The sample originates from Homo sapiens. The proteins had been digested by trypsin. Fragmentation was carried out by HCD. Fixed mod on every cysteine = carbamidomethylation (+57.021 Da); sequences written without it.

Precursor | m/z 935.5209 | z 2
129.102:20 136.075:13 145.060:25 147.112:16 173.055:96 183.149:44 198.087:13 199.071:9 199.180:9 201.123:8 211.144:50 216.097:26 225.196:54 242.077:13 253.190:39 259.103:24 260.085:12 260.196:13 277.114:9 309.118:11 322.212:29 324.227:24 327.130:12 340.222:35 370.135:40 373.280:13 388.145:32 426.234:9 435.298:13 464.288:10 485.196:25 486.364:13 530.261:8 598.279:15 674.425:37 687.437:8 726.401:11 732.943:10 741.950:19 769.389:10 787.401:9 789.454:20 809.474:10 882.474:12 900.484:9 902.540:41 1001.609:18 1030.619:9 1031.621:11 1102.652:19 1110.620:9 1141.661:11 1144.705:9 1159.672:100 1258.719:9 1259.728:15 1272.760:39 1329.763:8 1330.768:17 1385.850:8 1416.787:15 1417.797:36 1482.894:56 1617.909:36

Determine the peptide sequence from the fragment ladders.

Taking the precursor at m/z 935.5209 with its charge of 2+, we get a neutral mass of 1869.027 Da.

y-ion ladder, read starting at the C-terminus, from H2O plus a proton (19.018):
y1 147.112: +128.094 = K
y2 260.196: +113.084 = L/I
y3 373.280: +113.084 = L/I
y4 486.364: +113.084 = L/I
y6 674.425: +188.061 = a gap that may be G + M, or S + T (this step gives no order)
y7 789.454: +115.029 = D
y8 902.540: +113.086 = L/I
y9 1001.609: +99.069 = V
y10 1102.652: +101.043 = T
y11 1159.672: +57.020 = G
y12 1272.760: +113.088 = L/I
y13 1385.850: +113.090 = L/I
y14 1482.894: +97.044 = P
MH+ - last y ion: 387.14 = an open gap

b series (read from the N-terminus; start 1.007, a proton):
b? 173.055: +172.048 = a gap that may be D + G (this step gives no order)
b? 260.085: +87.030 = S
b? 388.145: +128.060 = Q
b? 485.196: +97.051 = P
b? 598.279: +113.083 = L/I

Putting the steps together: [172.048]SQPLLGTVLD[188.061]LLLK. This is not a full sequence. Read L as L or I.

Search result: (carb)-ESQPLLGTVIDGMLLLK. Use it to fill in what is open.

- (carb)-E: calculated 172.048, observed 172.048
- GM: calculated 188.062, observed 188.061
Calculated mass 1869.028 Da; observed 1869.027 Da.

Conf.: 99%
Fragment annotation:
147.112: y1
260.196: y2
373.280: y3
486.364: y4
674.425: y6
789.454: y7
902.540: y8
1001.609: y9
1102.652: y10
1159.672: y11
1272.760: y12
1385.850: y13
1482.894: y14
741.950: y14^2
173.055: b1
260.085: b2
388.145: b3
485.196: b4
598.279: b5
129.102: y1-18
1141.661: y11-18
732.943: y14-18^2
242.077: b2-18
370.135: b3-18
145.060: a1
183.149: internal-PL-28
198.087: internal-SQ-18
201.123: internal-TV
211.144: internal-PL
216.097: internal-SQ
324.227: internal-PLL
426.234: internal-SQPL